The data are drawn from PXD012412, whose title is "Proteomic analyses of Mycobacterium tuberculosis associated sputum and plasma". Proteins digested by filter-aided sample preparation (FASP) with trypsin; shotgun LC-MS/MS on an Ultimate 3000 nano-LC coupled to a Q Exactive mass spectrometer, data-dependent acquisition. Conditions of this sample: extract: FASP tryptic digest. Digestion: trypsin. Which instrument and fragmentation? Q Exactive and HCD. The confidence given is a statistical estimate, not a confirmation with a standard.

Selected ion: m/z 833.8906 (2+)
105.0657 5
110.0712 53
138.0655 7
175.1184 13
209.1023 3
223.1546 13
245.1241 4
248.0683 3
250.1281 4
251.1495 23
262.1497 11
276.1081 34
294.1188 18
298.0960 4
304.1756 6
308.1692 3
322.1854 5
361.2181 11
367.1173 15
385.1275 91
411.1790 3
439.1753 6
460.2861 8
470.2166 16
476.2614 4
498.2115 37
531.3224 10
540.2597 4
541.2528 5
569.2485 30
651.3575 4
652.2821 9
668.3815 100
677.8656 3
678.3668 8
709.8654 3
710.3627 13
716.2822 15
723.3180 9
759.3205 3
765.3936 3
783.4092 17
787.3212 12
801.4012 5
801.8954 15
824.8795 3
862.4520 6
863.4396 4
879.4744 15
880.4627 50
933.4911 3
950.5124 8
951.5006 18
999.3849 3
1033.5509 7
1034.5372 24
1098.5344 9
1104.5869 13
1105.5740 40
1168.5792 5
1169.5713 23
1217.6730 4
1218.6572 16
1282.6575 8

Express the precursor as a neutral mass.
1665.767 Da, from (m/z − 1.00728) × 2.

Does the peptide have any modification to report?
Modified: yes (carbamidomethylation on C2, oxidation on M6 and deamidation on N9).

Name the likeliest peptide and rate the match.
SC[Carbamidomethyl]HLAM[Oxidation]APN[Deamidated]HAVVSR
Assignment confidence: confident, 99%

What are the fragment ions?
175.1184 [y1], 262.1497 [y2], 361.2181 [y3], 460.2861 [y4], 531.3224 [y5], 668.3815 [y6], 783.4092 [y7], 880.4627 [y8], 951.5006 [y9], 1098.5344 [y10], 1169.5713 [y11], 1282.6575 [y12], 710.3627 [y13²⁺], 248.0683 [b2], 385.1275 [b3], 498.2115 [b4], 569.2485 [b5], 716.2822 [b6], 787.3212 [b7], 245.1241 [y2-NH3], 651.3575 [y6-NH3], 765.3936 [y7-H2O], 862.4520 [y8-H2O], 863.4396 [y8-NH3], 933.4911 [y9-H2O], 1034.5372 [y10-CH4SO], 541.2528 [y10-NH3²⁺], 1105.5740 [y11-CH4SO], 1218.6572 [y12-CH4SO], 367.1173 [b3-H2O], 652.2821 [b6-CH4SO], 723.3180 [b7-CH4SO], 470.2166 [a4], 759.3205 [a7], 801.8954 [parent-CH4SO²⁺], 824.8795 [parent-H2O²⁺], 209.1023 [int HA], 223.1546 [int HL-CO], 251.1495 [int HL], 298.0960 [int C[Carbamidomethyl]H], 308.1692 [int HAV], 322.1854 [int HLA], 411.1790 [int C[Carbamidomethyl]HL], 110.0712 [imm(H)]